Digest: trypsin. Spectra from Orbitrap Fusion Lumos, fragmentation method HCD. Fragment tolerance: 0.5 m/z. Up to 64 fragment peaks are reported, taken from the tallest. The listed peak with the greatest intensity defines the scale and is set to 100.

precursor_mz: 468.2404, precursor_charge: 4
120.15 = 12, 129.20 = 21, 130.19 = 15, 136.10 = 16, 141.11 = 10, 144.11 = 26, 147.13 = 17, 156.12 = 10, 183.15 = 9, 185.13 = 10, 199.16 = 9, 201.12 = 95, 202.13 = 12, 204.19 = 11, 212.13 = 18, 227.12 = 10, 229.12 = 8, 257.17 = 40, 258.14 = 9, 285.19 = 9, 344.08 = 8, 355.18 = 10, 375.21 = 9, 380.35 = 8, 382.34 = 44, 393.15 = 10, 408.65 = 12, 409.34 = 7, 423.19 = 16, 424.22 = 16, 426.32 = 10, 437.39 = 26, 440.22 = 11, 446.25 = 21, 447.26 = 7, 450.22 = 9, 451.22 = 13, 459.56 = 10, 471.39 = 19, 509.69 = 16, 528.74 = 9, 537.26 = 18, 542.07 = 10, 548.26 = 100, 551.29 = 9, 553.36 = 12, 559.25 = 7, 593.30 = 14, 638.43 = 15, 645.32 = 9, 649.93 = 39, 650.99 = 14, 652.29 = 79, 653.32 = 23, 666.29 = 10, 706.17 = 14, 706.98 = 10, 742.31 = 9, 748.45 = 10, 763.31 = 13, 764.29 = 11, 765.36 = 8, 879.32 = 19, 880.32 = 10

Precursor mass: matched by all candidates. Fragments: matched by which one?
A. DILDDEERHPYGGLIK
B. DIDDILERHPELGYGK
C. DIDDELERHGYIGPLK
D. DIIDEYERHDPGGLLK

B, i.e. DIDDILERHPELGYGK. Count of matched b and y ions: 9 for A, 20 for B, 12 for C and 7 for D.

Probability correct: 99%
Matched peaks: y1 = 147.13 | y2 = 204.19 | y4 = 424.22 | y5 = 537.26 | y6 = 666.29 | y7 = 763.31 | y7(2+) = 382.34 | y9(2+) = 528.74 | y10(2+) = 593.30 | y11(2+) = 649.93 | y14(3+) = 548.26 | b2 = 229.12 | b3 = 344.08 | a2 = 201.12 | Y immonium = 136.10